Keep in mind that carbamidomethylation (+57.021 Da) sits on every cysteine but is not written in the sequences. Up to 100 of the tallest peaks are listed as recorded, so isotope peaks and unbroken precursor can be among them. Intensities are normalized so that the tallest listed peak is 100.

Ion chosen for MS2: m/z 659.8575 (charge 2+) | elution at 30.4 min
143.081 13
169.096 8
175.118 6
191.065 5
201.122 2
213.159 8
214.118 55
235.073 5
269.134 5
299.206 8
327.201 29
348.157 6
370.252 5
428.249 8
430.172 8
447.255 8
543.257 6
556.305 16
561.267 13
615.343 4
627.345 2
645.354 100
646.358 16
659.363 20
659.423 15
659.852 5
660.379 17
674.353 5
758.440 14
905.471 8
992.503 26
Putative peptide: AAALSM[Oxidation]IPTKTGAA - secure, 99%
PTMs: oxidation on M6 | Molecular formula: C56H99N15O19S | Precursor mass error: +3.2 ppm | Explained intensity: 77% | Measured neutral mass: 1317.700 Da | Order not fixed by the main ion series: P8-T9, K10-A14
Annotated peaks: [(143.081, "b2"), (201.122, "int. LS"), (214.118, "b3"), (235.073, "int. SM[Oxidation]"), (299.206, "a4"), (327.201, "b4"), (348.157, "int. LSM[Oxidation]"), (428.249, "int. PTKT"), (447.255, "y5"), (543.257, "b6-18"), (556.305, "int. PTKTGA"), (561.267, "b6"), (627.345, "y7-18"), (645.354, "y7"), (646.358, "a7"), (659.852, "p^2+"), (674.353, "b7"), (758.440, "y8"), (905.471, "y9"), (992.503, "y10")]

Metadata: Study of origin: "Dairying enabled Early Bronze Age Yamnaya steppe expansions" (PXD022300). Sample conditions: organism: Homo sapiens; material: dental calculus (ancient). Enzymatic digestion was performed using trypsin. Acquisition instrument: Q Exactive HF.